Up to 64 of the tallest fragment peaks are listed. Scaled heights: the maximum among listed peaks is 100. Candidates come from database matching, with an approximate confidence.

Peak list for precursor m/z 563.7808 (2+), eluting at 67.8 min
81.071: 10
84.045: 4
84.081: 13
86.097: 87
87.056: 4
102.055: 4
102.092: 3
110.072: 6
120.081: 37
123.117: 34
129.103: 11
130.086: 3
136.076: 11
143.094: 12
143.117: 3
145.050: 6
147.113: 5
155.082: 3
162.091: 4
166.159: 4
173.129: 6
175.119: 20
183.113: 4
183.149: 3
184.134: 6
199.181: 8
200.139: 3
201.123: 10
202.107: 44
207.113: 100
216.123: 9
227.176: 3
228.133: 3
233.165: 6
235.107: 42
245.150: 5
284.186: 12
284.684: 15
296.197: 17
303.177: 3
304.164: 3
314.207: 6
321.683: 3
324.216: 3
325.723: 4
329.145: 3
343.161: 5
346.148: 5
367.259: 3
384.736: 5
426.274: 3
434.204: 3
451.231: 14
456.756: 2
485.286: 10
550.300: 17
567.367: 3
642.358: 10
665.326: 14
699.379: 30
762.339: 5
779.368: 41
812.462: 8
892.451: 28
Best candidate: SFINDVFER
Match confidence: near certain, 99%
Formula: C51H75N13O16
Bonds covered: 7 of 8
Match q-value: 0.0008
Protein match: Histone H2B (Esi_0037_0094, D7FWI8)
Protein positions: 56-64
Taxon: Ectocarpus siliculosus
Peptide ends: one end was not made by the enzyme
Fragment ions:
- 84.045: immonium E-18
- 86.097: immonium L/I
- 87.056: immonium N
- 102.055: immonium E
- 120.081: immonium F
- 175.119: y1
- 200.139: IN-28 internal
- 207.113: a2
- 228.133: IN internal
- 235.107: b2
- 304.164: y2
- 329.145: NDV internal
- 343.161: IND internal
- 434.204: y3-17
- 451.231: y3
- 550.300: y4
- 665.326: y5
- 762.339: y6-17
- 779.368: y6
- 892.451: y7

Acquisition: The sample was sourced from Ectocarpus siliculosus. The protease used was trypsin. How were the spectra acquired? On Q Exactive HF-X, using HCD.